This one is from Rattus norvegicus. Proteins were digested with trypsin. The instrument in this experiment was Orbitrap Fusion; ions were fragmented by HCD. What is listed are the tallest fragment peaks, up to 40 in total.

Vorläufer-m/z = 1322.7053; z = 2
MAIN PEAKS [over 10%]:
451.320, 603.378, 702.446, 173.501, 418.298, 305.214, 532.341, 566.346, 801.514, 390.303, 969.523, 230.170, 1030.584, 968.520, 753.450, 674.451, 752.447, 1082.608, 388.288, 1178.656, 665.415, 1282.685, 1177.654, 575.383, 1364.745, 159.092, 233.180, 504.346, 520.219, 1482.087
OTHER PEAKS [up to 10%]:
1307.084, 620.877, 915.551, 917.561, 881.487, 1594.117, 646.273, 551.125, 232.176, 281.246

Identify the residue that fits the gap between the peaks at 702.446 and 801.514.
The residue matching the gap of 99.068 is valine (V), residue mass 99.068.

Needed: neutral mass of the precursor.
Using (m/z − 1.00728) × 2, the mass is 2643.396 Da.

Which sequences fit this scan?
1) (tmtpro)-LNAVVNDFWAEISESVDK(tmtpro) (99%)

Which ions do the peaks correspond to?
m/z 159.092: imm W
m/z 305.214: intact tag
m/z 390.303: a1
m/z 418.298: b1
m/z 451.320: y1
m/z 504.346: a2
m/z 520.219: internal DFWA
m/z 532.341: b2
m/z 566.346: y2
m/z 575.383: a3
m/z 603.378: b3
m/z 665.415: y3
m/z 674.451: a4
m/z 702.446: b4
m/z 752.447: y4
m/z 801.514: b5
m/z 881.487: y5
m/z 915.551: b6
m/z 968.520: y6
m/z 1030.584: b7
m/z 1177.654: b8
m/z 1178.656: b8 isotope

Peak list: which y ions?
y1, y2, y3, y4, y5 and y6.